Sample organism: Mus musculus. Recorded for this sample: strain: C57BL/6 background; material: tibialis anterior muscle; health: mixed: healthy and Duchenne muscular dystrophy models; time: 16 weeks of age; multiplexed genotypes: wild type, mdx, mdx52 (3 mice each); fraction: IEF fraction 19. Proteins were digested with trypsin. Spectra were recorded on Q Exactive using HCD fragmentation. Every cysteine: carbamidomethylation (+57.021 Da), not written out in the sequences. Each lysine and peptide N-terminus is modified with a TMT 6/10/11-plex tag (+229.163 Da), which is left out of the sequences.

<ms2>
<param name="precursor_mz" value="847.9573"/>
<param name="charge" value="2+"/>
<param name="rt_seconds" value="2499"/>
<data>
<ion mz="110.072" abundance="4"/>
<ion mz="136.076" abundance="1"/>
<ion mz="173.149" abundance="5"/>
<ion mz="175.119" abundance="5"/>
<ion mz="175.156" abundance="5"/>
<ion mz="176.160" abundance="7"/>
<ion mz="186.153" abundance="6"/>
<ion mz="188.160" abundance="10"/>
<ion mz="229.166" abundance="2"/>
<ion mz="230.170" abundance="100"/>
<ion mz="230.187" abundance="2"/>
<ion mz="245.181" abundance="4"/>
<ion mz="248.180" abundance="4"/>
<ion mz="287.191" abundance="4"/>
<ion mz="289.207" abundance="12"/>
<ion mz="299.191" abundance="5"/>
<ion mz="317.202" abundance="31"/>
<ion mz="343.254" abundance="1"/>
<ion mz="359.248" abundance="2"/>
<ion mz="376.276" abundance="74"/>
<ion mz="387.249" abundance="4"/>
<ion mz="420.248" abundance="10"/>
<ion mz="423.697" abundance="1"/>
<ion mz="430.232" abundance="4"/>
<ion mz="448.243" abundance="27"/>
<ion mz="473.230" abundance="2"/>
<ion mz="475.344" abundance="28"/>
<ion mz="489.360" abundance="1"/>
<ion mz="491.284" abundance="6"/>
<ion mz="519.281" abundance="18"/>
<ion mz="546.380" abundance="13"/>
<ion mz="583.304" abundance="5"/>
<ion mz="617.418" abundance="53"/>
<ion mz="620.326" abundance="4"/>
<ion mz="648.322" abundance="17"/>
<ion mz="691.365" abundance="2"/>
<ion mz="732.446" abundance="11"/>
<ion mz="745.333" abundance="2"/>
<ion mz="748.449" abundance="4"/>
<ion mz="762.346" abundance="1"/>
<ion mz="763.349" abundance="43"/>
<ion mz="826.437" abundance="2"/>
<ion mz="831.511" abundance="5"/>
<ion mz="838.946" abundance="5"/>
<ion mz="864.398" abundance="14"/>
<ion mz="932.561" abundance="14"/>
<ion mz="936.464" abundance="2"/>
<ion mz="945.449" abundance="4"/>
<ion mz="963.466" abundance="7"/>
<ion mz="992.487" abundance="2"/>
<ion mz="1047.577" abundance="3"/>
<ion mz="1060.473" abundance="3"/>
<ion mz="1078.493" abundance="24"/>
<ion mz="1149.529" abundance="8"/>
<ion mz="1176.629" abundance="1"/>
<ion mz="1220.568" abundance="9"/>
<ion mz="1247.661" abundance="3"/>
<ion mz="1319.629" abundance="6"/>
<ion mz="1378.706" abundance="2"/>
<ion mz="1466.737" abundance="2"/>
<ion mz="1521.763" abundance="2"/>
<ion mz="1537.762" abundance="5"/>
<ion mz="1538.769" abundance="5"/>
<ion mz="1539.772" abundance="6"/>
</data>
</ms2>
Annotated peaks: {"y1 +K": 376.276, "y2 +V": 475.344, "y3 +A": 546.380, "y4 +A": 617.418, "y5 +D": 732.446, "y6 +V": 831.511, "y7 +T": 932.561, "y9 +ED": 1176.629, "y10 +A": 1247.661, "y11 +M": 1378.706, "b1 +S": 317.202, "b2 +M": 448.243, "b3 +A": 519.281, "b4 +E": 648.322, "b5 +D": 763.349, "b6 +T": 864.398, "b7 +V": 963.466, "b8 +D": 1078.493, "b9 +A": 1149.529, "b10 +A": 1220.568, "b11 +V": 1319.629, "y1-NH3": 359.248, "b2-H2O": 430.232, "b5-H2O": 745.333, "b7-H2O": 945.449, "b8-H2O": 1060.473, "a1": 289.207, "a2": 420.248, "a3": 491.284, "a4": 620.326, "p-H2O^2": 838.946, "intact tag": 230.170}
Top hit: SMAEDTVDAAVK, probability 99%
Elemental formula: C66[13C]8H125N15[15N]2O25S; Monoisotopic mass: 1693.8962 Da; Bonds covered: 11 of 11; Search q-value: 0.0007; Stretches of unproven order: none